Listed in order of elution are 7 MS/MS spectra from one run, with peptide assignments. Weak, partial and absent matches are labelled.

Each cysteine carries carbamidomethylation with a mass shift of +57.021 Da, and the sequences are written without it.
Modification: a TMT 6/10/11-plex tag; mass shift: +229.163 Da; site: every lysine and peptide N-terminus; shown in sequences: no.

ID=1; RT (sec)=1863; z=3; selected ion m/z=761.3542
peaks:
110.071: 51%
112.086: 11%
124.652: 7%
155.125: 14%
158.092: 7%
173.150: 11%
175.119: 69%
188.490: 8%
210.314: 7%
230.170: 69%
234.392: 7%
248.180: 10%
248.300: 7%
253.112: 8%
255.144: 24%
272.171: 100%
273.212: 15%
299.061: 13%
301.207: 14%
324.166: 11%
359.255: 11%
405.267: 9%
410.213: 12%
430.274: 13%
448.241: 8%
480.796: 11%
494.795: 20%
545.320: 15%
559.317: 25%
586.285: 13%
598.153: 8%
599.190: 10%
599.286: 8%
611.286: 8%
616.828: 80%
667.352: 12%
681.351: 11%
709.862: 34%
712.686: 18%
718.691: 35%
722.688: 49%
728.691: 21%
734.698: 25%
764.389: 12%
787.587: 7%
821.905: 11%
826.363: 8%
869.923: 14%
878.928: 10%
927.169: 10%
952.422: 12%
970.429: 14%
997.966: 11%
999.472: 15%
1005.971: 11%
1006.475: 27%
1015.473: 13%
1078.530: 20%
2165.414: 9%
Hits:
#1 ASKNEEDEGHSNSS(+79.97)PR | probable, 90%
#2 ASKNEEDEGHSNS(+79.97)SPR | unlikely, 5%
The peaks do not settle the modification site.
Formula: C83[13C]8H147N26[15N]2O38P
Calculated monoisotopic mass: 2281.0378 Da
Peak assignments (first sequence): 110.071 imm(H) | 112.086 imm(R-NH3) | 158.092 y(1)-NH3 | 175.119 y(1) | 230.170 intact tag | 255.144 y(2)-NH3 | 272.171 y(2) | 273.212 a(1) | 301.207 b(1) | 430.274 b(4)++ | 494.795 b(5)++ | 559.317 b(6)++ | 616.828 b(7)++ | 681.351 b(8)++ | 709.862 b(9)++ | 728.691 parent-H3PO4+++ | 821.905 b(11)++ | 869.923 b(12)-H2O++ | 878.928 b(12)++ | 952.422 y(9)-H3PO4

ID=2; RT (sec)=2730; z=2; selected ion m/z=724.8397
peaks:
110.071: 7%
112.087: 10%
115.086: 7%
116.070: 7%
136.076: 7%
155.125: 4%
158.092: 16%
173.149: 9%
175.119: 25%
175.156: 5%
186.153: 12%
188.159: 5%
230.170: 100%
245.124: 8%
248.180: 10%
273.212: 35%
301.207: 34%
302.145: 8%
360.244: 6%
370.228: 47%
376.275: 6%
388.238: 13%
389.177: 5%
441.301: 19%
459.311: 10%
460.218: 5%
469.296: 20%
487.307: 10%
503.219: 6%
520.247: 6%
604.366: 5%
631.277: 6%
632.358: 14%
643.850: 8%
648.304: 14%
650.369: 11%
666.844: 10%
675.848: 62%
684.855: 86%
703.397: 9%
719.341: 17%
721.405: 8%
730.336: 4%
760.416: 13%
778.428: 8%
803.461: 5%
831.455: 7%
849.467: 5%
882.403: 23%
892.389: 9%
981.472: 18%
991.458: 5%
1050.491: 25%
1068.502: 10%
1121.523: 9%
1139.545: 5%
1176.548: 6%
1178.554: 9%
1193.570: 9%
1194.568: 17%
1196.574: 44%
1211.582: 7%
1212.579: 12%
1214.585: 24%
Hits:
#1 AS(+79.97)VYAGAGGSGSR | confident, 99%
Formula: C54[13C]4H95N17[15N]O23P
Calculated monoisotopic mass: 1447.6660 Da
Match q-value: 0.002
Peak assignments: 112.087 imm(R-NH3) | 136.076 imm(Y) | 158.092 y(1)-NH3 | 175.119 y(1) | 230.170 intact tag | 245.124 y(2)-NH3 | 273.212 a(1) | 301.207 b(1) | 302.145 y(3)-NH3 | 370.228 b(2)-H3PO4 | 389.177 y(4)-NH3 | 469.296 b(3)-H3PO4 | 503.219 y(6)-NH3 | 520.247 y(6) | 631.277 y(8)-NH3 | 632.358 b(4)-H3PO4 | 648.304 y(8) | 675.848 parent-H3PO4++ | 703.397 b(5)-H3PO4 | 719.341 y(9) | 730.336 b(4) | 760.416 b(6)-H3PO4 | 831.455 b(7)-H3PO4 | 882.403 y(10) | 981.472 y(11) | 1050.491 y(12)-H3PO4

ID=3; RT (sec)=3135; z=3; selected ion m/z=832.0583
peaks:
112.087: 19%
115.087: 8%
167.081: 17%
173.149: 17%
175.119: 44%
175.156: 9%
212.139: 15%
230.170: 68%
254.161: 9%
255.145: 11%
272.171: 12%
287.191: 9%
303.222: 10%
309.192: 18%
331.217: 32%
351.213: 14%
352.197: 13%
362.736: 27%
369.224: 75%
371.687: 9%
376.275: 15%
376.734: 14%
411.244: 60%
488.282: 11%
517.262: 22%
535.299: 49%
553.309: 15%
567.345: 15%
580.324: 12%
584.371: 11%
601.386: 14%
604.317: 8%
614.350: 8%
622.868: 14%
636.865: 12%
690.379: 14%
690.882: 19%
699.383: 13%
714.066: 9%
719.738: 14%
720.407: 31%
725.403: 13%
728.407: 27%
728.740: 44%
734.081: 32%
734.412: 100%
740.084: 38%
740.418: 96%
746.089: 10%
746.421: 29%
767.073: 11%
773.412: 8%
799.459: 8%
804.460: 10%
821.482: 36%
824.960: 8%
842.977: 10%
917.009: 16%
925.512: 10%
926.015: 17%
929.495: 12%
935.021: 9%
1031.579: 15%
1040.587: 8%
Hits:
#1 TPRPAS(+79.97)PGPSLPARS(+79.97)PS(+79.97)PPR | probable, 95%
Formula: C96[13C]4H168N30[15N]O37P3
Calculated monoisotopic mass: 2493.1535 Da
Peak assignments: 112.087 imm(R-NH3) | 175.119 y(1) | 230.170 intact tag | 254.161 y(2)-H2O | 255.145 y(2)-NH3 | 272.171 y(2) | 303.222 a(1) | 331.217 b(1) | 351.213 y(3)-H2O | 352.197 y(3)-NH3 | 369.224 y(3) | 376.734 b(5)++ | 411.244 b(6)-H3PO4++ | 488.282 b(8)-H3PO4++ | 535.299 y(5)-H3PO4 | 567.345 b(3)-NH3 | 580.324 b(10)-H3PO4++ | 584.371 b(3) | 636.865 b(11)-H3PO4++ | 821.482 b(6)-H3PO4

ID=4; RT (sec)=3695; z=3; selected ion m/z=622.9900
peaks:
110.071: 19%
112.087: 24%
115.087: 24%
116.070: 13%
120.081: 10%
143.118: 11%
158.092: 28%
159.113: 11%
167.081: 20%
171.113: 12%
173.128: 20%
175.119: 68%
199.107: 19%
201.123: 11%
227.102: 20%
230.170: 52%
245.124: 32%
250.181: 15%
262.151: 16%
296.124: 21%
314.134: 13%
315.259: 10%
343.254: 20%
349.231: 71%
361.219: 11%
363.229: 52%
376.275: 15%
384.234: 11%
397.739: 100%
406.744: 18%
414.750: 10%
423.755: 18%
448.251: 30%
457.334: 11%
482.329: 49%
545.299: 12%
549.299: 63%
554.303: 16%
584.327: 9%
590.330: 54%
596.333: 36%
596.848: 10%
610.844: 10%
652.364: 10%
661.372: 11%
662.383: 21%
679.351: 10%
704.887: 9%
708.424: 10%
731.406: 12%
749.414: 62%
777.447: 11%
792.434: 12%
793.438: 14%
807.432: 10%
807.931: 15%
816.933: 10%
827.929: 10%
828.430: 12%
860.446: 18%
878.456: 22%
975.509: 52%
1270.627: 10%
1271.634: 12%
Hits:
#1 LRPES(+79.97)PESLTSVSR | confident, 99%
Formula: C73[13C]4H133N21[15N]O29P
Calculated monoisotopic mass: 1865.9451 Da
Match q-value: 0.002
Peak assignments: 112.087 imm(R-NH3) | 158.092 y(1)-NH3 | 173.128 internal SL-CO | 175.119 y(1) | 199.107 internal PE-CO | 201.123 internal SL | 227.102 internal PE | 230.170 intact tag | 245.124 y(2)-NH3 | 250.181 b(2)++ | 262.151 y(2) | 296.124 internal PES-H2O | 314.134 internal PES | 315.259 a(1) | 343.254 b(1) | 361.219 y(3) | 363.229 b(4)++ | 397.739 b(5)-H3PO4++ | 448.251 y(4) | 482.329 b(2)-NH3 | 549.299 y(5) | 554.303 b(8)-H3PO4++ | 590.330 parent-H3PO4+++ | 610.844 b(9)-H3PO4++ | 661.372 b(10)-H3PO4++ | 662.383 y(6) | 704.887 b(11)-H3PO4++ | 708.424 b(4)-NH3 | 731.406 y(7)-H2O | 749.414 y(7) | 860.446 y(8)-H2O | 878.456 y(8) | 975.509 y(9) | 1270.627 y(12)-H3PO4 | 1271.634 y(12)-H3PO4 13C

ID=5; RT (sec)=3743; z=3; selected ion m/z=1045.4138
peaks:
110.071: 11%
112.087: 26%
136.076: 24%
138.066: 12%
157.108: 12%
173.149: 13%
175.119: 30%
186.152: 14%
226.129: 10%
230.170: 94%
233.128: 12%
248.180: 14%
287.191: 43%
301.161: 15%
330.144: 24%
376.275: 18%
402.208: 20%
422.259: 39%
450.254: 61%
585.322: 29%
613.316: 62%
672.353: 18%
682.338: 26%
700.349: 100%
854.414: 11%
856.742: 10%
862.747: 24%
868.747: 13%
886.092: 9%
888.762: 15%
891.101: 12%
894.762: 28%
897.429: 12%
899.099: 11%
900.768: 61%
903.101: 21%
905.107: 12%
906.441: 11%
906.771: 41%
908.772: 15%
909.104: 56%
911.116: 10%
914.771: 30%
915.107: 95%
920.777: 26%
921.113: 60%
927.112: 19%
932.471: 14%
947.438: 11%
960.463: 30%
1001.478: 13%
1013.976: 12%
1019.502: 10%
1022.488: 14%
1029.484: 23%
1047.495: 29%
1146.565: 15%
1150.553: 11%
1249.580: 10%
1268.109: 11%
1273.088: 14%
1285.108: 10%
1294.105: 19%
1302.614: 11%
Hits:
#1 GYYSPYSVSGS(+79.97)GS(+79.97)TAGSRT(+79.97)GSRTGS(+79.97)R | unlikely, 25%
#2 GYYSPYSVSGS(+79.97)GS(+79.97)T(+79.97)AGSRTGSRTGS(+79.97)R | unlikely, 20%
#3 GYYSPYSVSGS(+79.97)GST(+79.97)AGSRT(+79.97)GSRTGS(+79.97)R | unlikely, 15%
#4 GYYSPYSVSGSGS(+79.97)T(+79.97)AGSRT(+79.97)GSRTGS(+79.97)R | unlikely, 10%
The peaks do not settle the modification site.
Peak assignments (first sequence): 112.087 imm(R-NH3) | 136.076 imm(Y) | 157.108 y(1)-H2O | 175.119 y(1) | 230.170 intact tag | 287.191 b(1) | 301.161 y(3)-H3PO4 | 402.208 y(4)-H3PO4 | 422.259 a(2) | 450.254 b(2) | 585.322 a(3) | 613.316 b(3) | 672.353 a(4) | 682.338 b(4)-H2O | 700.349 b(4) | 932.471 a(6) | 960.463 b(6) | 1019.502 a(7) | 1029.484 b(7)-H2O | 1047.495 b(7) | 1146.565 b(8)

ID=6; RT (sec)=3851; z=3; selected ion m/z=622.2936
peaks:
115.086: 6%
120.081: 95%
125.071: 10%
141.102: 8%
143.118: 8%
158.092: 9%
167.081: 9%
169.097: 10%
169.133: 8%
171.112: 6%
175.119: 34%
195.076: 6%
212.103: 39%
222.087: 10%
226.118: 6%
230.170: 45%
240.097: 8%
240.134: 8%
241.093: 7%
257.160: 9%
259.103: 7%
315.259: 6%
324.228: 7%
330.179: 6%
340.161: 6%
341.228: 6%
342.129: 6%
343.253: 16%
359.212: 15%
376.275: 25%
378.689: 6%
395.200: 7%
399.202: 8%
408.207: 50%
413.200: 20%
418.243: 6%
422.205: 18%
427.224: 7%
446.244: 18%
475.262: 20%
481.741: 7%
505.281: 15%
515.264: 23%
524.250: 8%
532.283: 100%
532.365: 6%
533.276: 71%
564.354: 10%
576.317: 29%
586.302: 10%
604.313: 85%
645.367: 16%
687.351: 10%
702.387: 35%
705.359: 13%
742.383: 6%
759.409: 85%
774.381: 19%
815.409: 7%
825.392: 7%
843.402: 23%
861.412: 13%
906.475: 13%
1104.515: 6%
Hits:
#1 Q(+0.98)SSAT(+79.97)SSFGGLGGGSVR | probable, 90%
Formula: C71[13C]4H123N21[15N]O31P
Calculated monoisotopic mass: 1863.8567 Da
Peak assignments: 120.081 imm(F) | 143.118 internal GL-CO | 158.092 y(1)-NH3 | 171.112 internal GL | 175.119 y(1) | 230.170 intact tag | 257.160 y(2)-NH3 | 259.103 internal GGGS | 359.212 b(1) | 418.243 y(4) | 446.244 b(2) | 475.262 y(5) | 505.281 a(3) | 515.264 b(3)-H2O | 532.283 y(6) | 533.276 b(3) | 576.317 a(4) | 586.302 b(4)-H2O | 604.313 b(4) | 645.367 y(7) | 687.351 b(5)-H3PO4 | 702.387 y(8) | 742.383 y(9)-NH3 | 759.409 y(9) | 774.381 b(6)-H3PO4 | 861.412 b(7)-H3PO4 | 906.475 y(10)

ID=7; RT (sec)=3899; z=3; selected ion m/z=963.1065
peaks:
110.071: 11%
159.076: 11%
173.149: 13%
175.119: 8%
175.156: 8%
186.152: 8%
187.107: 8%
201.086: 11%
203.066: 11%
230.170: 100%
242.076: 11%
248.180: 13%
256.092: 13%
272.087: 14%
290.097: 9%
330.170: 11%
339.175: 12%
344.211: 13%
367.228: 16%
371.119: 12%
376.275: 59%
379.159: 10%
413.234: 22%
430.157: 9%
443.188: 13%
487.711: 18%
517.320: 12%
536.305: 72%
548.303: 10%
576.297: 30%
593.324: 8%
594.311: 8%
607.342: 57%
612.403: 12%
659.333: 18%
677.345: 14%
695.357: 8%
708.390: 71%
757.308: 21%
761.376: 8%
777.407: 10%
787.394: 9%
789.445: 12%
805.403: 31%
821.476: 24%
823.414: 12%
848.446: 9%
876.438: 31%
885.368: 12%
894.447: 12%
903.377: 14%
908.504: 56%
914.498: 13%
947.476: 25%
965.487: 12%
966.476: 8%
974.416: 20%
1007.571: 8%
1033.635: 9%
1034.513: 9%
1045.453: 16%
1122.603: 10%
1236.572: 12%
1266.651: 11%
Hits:
#1 GGS(+79.97)YTQAASSDSAQGSDVSLTACK as its M+1 isotope | confident, 98%
Formula: C109[13C]8H191N30[15N]2O48PS
Calculated monoisotopic mass: 2885.3156 Da
Peak assignments: 159.076 internal AS | 187.107 internal VS | 203.066 internal SD | 230.170 intact tag | 272.087 internal SSD-H2O | 290.097 internal SSD | 344.211 b(2) | 376.275 y(1) | 413.234 b(3)-H3PO4 | 536.305 y(2) | 576.297 b(4)-H3PO4 | 607.342 y(3) | 677.345 b(5)-H3PO4 | 708.390 y(4) | 757.308 b(5)-H2O | 805.403 b(6)-H3PO4 | 821.476 y(5) | 876.438 b(7)-H3PO4 | 885.368 b(6)-H2O | 903.377 b(6) | 908.504 y(6) | 947.476 b(8)-H3PO4 | 974.416 b(7) | 1007.571 y(7) | 1034.513 b(9)-H3PO4 | 1045.453 b(8) | 1122.603 y(8) | 1236.572 b(11)-H3PO4 | 1266.651 y(10)

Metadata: Species of origin: Homo sapiens. Sample details: strain: HuCCT1; material: biliary tract cancer cells; extract: IMAC phosphopeptide enrichment. Proteins were digested with trypsin. Source instrument: Q Exactive.